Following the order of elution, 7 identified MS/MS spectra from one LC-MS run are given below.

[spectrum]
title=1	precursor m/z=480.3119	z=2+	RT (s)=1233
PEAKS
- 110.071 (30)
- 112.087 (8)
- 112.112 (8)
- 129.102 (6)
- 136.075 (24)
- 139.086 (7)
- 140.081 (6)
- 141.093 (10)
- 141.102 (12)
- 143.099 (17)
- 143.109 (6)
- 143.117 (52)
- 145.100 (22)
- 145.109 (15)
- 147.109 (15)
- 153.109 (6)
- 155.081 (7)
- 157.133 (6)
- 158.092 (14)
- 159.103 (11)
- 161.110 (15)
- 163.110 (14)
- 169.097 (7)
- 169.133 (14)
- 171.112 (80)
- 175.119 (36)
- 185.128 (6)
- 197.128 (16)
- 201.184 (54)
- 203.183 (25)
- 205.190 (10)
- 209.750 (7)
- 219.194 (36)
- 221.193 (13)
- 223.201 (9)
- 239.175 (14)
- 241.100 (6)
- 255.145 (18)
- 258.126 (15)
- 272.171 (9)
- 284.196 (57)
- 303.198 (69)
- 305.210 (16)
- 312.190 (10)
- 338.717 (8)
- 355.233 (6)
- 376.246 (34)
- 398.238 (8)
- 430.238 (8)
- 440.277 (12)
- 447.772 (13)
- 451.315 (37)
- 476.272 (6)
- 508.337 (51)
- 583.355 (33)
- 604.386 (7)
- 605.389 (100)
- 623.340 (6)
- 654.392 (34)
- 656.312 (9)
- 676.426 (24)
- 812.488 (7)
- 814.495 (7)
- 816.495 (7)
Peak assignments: {"a2": 143.117, "b2": 171.112, "b3": 284.196, "whole tag": 305.210, "y4++": 338.717, "b4": 355.233, "y1": 451.315, "y2": 508.337, "y3": 605.389, "y4": 676.426}
Sequences that fit:
1. AVIAPGK(itraq8) (95%)
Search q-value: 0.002 | Neutral mass: 958.609 Da

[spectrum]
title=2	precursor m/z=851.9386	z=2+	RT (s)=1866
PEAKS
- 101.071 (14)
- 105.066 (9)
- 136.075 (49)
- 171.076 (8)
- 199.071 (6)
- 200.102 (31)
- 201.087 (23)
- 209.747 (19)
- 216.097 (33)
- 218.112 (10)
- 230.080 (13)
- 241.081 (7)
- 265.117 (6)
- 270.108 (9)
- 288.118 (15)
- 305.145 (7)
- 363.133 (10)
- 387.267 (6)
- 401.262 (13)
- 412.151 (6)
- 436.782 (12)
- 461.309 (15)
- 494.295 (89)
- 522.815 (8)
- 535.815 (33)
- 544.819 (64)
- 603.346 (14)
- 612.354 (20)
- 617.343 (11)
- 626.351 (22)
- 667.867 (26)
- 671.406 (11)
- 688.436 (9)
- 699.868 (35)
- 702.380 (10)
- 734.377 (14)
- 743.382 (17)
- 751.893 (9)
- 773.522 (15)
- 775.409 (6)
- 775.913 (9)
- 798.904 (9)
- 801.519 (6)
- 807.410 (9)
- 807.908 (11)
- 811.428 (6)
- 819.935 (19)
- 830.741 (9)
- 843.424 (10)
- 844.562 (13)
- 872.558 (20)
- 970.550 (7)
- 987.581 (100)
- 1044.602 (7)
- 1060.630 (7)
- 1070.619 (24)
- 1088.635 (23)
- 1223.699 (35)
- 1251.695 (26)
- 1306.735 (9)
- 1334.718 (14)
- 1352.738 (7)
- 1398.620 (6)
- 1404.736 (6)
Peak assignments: {"immonium Q": 101.071, "immonium Y": 136.075, "y2-H2O": 200.102, "y2-NH3": 201.087, "int. SQ": 216.097, "y2": 218.112, "int. TY": 265.117, "y3-NH3": 288.118, "y3": 305.145, "int. M(ox)SQ": 363.133, "int. TYM(ox)": 412.151, "b1": 461.309, "b6++": 494.295, "b7-H2O++": 535.815, "b7++": 544.819, "b8-H2O++": 617.343, "b8++": 626.351, "b3-NH3": 671.406, "b3": 688.436, "b9++": 699.868, "b10-H2O++": 734.377, "b10++": 743.382, "a4": 773.522, "b11-NH3++": 798.904, "b4": 801.519, "b11++": 807.410, "b11++ isotope": 807.908, "p-CH4SO++": 819.935, "p-NH3++": 843.424, "a5": 844.562, "b5": 872.558, "b6-NH3": 970.550, "b6": 987.581, "a7": 1060.630, "b7-H2O": 1070.619, "b7": 1088.635, "a8": 1223.699, "b8": 1251.695}
Sequences that fit:
1. (itraq8)-RVQLADTYM(ox)SQA (99%)
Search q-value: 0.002 | Neutral mass: 1701.863 Da

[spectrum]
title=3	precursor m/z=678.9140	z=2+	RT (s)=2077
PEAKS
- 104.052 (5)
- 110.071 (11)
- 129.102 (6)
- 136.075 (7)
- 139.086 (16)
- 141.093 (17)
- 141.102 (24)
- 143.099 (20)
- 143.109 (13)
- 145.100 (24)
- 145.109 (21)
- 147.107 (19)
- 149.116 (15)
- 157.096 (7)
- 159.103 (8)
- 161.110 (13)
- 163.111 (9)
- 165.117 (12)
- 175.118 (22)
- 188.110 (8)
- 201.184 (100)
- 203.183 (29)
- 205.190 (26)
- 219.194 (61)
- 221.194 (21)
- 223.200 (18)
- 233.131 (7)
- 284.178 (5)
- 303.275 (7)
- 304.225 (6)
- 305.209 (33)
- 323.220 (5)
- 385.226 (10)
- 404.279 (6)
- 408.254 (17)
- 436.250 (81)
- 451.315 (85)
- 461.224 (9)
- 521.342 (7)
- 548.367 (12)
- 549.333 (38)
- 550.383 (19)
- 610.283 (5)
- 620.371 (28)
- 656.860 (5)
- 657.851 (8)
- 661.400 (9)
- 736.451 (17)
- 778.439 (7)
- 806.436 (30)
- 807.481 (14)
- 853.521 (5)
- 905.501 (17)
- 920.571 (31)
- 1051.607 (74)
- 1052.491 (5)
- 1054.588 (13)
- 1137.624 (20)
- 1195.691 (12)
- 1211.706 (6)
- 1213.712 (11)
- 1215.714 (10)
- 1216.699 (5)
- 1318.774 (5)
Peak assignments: {"immonium M": 104.052, "whole tag": 305.209, "a1": 408.254, "b1": 436.250, "y1": 451.315, "a2": 521.342, "b2": 549.333, "y2": 550.383, "b3": 620.371, "y4": 736.451, "a5": 778.439, "b5": 806.436, "y5": 807.481, "b6": 905.501, "y6": 920.571}
Sequences that fit:
1. (itraq8)-MLAGEVK(itraq8) isolated at M+1 (95%)
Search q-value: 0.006 | Neutral mass: 1355.813 Da (M+1 peak)

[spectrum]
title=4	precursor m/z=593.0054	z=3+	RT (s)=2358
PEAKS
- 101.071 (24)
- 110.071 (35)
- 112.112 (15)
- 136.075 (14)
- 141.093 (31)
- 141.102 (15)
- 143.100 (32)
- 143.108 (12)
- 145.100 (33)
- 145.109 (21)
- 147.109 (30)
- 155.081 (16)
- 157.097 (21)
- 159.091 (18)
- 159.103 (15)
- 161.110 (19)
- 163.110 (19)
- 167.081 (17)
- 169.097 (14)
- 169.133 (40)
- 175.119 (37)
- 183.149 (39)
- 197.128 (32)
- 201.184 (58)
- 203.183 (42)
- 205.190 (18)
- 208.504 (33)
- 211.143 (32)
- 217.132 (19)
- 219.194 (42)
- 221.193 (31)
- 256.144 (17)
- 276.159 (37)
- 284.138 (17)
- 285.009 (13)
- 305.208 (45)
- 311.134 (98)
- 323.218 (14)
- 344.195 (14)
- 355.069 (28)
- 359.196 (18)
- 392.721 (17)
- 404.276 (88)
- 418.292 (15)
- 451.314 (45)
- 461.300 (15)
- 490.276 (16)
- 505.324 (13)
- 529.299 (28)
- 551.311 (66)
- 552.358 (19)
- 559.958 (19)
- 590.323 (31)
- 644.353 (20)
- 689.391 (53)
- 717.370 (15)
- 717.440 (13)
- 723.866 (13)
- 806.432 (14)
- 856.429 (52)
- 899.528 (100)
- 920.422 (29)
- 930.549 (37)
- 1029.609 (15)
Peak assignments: {"immonium Q": 101.071, "y1": 175.119, "b1": 404.276, "b2": 551.311, "y5": 590.323, "y6": 689.391, "b5": 806.432, "y8": 899.528}
Sequences that fit:
1. (itraq8)-VM(ox)PSAAPIVSQTVR isolated at M+1 (99%)
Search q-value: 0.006 | Neutral mass: 1775.994 Da (M+1 peak)

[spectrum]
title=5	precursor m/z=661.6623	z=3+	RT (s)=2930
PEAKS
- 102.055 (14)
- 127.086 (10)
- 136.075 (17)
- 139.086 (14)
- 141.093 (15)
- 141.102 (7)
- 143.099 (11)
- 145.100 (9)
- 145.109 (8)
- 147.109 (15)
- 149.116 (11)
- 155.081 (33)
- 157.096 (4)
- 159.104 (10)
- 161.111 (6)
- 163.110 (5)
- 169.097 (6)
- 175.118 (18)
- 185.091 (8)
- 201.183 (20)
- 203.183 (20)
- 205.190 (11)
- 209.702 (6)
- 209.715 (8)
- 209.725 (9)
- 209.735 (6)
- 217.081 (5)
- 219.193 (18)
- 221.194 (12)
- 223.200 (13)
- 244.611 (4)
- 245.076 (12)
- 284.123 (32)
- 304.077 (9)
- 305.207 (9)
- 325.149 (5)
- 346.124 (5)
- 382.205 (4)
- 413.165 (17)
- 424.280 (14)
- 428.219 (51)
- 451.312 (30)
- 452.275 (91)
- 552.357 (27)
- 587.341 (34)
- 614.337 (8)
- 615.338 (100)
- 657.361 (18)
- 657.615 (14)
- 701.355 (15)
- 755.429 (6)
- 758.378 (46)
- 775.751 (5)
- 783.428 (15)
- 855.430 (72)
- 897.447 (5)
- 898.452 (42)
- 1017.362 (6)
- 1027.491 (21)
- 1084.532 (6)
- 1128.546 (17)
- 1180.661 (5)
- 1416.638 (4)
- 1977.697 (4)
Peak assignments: {"immonium E": 102.055, "int. PG-CO": 127.086, "immonium Y": 136.075, "int. PA-CO": 141.102, "int. PG": 155.081, "int. PA": 169.097, "int. DE-CO": 217.081, "int. DE": 245.076, "int. PAD": 284.123, "int. PGC(mmts)": 304.077, "whole tag": 305.207, "int. DET": 346.124, "int. PADE": 413.165, "a1": 424.280, "y5++": 428.219, "y1": 451.312, "b1": 452.275, "y2": 552.357, "a2": 587.341, "b2": 615.338, "y3": 701.355, "a4": 755.429, "y4": 758.378, "b4": 783.428, "y5": 855.430, "b5": 898.452, "b6": 1027.491, "b7": 1128.546}
Sequences that fit:
1. (itraq8)-FYPADETPGC(mmts)TK(itraq8) (99%)
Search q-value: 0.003 | Neutral mass: 1981.965 Da

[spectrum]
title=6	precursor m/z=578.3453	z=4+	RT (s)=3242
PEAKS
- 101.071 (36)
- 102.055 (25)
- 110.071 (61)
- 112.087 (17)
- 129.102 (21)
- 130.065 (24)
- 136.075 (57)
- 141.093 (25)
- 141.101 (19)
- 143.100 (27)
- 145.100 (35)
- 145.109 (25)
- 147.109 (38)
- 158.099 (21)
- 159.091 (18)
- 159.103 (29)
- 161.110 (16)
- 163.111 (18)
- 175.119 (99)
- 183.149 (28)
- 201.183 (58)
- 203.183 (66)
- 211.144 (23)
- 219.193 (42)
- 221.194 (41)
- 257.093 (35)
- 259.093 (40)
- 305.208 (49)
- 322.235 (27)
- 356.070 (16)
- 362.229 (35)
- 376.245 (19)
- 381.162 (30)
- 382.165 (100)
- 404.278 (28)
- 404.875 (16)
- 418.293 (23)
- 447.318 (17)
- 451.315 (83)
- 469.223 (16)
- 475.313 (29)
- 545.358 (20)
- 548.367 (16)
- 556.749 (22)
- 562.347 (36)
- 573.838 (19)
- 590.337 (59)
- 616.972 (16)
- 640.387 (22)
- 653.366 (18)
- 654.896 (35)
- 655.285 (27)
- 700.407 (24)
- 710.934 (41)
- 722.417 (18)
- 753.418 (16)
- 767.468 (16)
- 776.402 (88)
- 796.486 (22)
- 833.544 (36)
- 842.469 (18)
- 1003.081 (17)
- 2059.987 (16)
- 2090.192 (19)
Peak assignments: {"immonium E": 102.055, "immonium R-NH3": 112.087, "y1": 175.119, "whole tag": 305.208, "b1": 362.229, "a2": 447.318, "b2": 475.313, "y7++": 545.358, "a3": 562.347, "p-NH3++++": 573.838, "b3": 590.337, "y6-NH3": 640.387, "y10++": 710.934, "y11++": 767.468, "b5": 776.402}
Sequences that fit:
1. (itraq8)-GLDEGILSMK(itraq8)VGGLRR isolated at M+1 (90%)
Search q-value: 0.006 | Neutral mass: 2309.352 Da (M+1 peak)

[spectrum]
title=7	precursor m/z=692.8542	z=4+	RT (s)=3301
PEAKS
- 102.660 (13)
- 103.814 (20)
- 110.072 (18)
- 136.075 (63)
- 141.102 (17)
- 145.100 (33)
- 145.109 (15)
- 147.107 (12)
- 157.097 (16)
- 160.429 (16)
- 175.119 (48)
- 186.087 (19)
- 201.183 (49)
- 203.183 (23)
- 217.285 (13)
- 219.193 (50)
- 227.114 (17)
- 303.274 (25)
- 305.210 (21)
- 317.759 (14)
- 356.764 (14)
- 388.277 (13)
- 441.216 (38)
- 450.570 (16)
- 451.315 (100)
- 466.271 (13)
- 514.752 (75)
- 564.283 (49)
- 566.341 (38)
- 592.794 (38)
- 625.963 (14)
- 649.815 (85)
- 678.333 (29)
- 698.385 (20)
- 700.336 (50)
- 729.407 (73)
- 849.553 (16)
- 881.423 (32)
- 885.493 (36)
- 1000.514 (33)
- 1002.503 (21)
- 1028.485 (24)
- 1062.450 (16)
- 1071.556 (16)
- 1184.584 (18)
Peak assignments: {"immonium Y": 136.075, "int. VG": 157.097, "int. GQ": 186.087, "whole tag": 305.210, "b5++": 441.216, "y1": 451.315, "b6++": 514.752, "b7++": 564.283, "y2": 566.341, "b8++": 592.794, "b9++": 649.815, "b10++": 700.336, "y3": 729.407, "b5": 881.423, "y5": 885.493, "y6": 1000.514, "b6": 1028.485, "y7": 1071.556, "b8": 1184.584}
Sequences that fit:
1. (itraq8)-RC(mmts)EAAFVGNTIGQAN(deam)GVYDK(itraq8) (90%)
Neutral mass: 2767.388 Da

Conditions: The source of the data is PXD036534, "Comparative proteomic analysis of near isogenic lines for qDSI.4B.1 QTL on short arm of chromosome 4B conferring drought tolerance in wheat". organism=Triticum aestivum. Digested with trypsin. Measurements were performed with Q Exactive HF as the instrument.